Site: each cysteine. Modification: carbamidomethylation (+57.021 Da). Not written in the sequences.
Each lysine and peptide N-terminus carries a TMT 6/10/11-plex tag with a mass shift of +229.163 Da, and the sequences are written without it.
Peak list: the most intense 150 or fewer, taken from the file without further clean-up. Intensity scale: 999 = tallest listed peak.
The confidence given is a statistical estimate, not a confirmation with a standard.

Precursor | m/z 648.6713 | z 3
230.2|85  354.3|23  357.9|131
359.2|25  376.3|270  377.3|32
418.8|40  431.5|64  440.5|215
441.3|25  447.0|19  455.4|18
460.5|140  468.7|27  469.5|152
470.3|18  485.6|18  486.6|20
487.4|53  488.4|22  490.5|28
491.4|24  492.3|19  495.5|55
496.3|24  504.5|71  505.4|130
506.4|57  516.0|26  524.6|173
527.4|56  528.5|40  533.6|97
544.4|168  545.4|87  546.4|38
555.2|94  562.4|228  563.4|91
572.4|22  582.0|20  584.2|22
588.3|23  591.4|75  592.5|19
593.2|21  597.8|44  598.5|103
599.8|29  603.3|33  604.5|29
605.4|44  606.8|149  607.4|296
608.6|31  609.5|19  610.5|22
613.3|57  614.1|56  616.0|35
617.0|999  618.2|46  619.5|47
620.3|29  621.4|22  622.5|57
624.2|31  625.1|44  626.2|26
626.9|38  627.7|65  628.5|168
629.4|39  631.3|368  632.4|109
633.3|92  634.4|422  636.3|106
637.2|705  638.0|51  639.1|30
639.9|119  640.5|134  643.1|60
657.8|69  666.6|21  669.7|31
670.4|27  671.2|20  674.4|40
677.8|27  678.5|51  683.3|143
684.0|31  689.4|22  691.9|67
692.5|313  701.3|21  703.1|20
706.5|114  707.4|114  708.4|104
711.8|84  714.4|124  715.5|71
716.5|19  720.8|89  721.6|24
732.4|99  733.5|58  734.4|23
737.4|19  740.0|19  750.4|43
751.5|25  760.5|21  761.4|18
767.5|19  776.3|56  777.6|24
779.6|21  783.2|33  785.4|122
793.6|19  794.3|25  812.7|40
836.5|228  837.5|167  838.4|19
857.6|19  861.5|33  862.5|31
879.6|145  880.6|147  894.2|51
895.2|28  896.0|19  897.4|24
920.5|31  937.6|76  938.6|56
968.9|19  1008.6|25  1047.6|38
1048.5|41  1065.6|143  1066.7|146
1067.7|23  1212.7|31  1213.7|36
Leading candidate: QFMAETQFTS[Dehydrated]GEK
ID confidence: 85%
Also possible: QFMAETQFTSGE[Dehydrated]K (confidence 5%)
Mods: dehydration on S10
Precursor error: +2.9 ppm
Share of listed intensity explained: 29%
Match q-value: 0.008
Species: Homo sapiens
Precursor neutral mass: 1942.992 Da
Order not shown by the fragments: Q1-M3, A4-E5, G11-E12
Explained peaks for the first candidate:
y4+ 631.3
y1+ 376.3
y3+ 562.4
b5+ 836.5
y6++ 440.5
y3-H2O+ 544.4
b6++ 469.5
b8++ 606.8
y6+ 879.6
b7+ 1065.6
b6-H2O++ 460.5
y2+ or b2+ 505.4
y5-H2O+ 714.4
y4+ 13C 632.4
b3+ 636.3
y5+ 732.4
b7++ 533.6
y8++ 555.2
y3+ 13C 563.4
y11++ or b11++ 720.8
b6+ 937.6
y5+ 13C 733.5
b6+ 13C 938.6
y1+ 13C 377.3
b8+ 1212.7

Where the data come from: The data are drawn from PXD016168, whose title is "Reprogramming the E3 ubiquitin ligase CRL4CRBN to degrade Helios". Species of origin: Homo sapiens. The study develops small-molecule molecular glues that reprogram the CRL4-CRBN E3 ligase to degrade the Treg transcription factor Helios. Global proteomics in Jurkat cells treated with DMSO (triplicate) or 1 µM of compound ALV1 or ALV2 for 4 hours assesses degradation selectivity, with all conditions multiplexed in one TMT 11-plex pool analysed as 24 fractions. Proteins were digested with trypsin. Fragmentation was carried out by CID, with Orbitrap Fusion Lumos as the instrument. Fragment m/z values are accurate only to about 0.5.